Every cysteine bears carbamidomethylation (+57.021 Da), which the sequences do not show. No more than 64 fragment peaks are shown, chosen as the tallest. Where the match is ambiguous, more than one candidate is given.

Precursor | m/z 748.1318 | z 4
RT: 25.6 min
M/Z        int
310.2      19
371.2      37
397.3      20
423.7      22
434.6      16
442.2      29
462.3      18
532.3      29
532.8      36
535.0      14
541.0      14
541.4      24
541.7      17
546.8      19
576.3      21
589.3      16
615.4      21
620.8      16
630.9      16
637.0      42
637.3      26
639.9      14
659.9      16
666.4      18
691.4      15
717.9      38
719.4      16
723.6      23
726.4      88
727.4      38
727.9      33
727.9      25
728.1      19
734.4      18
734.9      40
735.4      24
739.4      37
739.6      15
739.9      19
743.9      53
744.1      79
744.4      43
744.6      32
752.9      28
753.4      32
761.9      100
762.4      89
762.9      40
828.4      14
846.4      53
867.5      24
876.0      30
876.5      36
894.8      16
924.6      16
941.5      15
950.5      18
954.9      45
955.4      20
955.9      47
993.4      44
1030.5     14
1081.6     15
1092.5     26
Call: QGGAKRVIISAPSADAPMFVM(ox)GVNHEKY (confidence 0.90)
Modifications: oxidation on M21 | Formula: C131H209N37O39S2 | Theoretical neutral mass: 2988.4950 Da | Intensity explained: 38% | Protein: Glyceraldehyde-3-phosphate dehydrogenase (GAPDH, P04406) | Residues: 113-140 | Protein's organism: Homo sapiens | Neutral mass: 2988.498 Da
Labelled peaks:
ion	m/z
y2	310.2
y7 2+	423.7
b5	442.2
b9 2+	462.3
b11 2+	541.4
y9 2+	546.8
y4	576.3
y17 3+	637.0
b14-H2O 2+	659.9
b15 2+	726.4
y12 2+ or b22 3+	734.4
prec-H2O 4+	743.9
b16-H2O 2+	752.9
b16 2+	761.9
y7-H2O	828.4
y7	846.4
b18 2+	876.0
y17 2+	954.9
y8	993.4
b11	1081.6
y9	1092.5

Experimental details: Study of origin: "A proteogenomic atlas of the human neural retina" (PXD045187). The analysed material came from Homo sapiens. Sample conditions: material: neural retina; clinical group: healthy (no visual impairment). enzyme=chymotrypsin. Source instrument: timsTOF Pro 2. Fragment masses are of low resolution, good to about 0.5 m/z.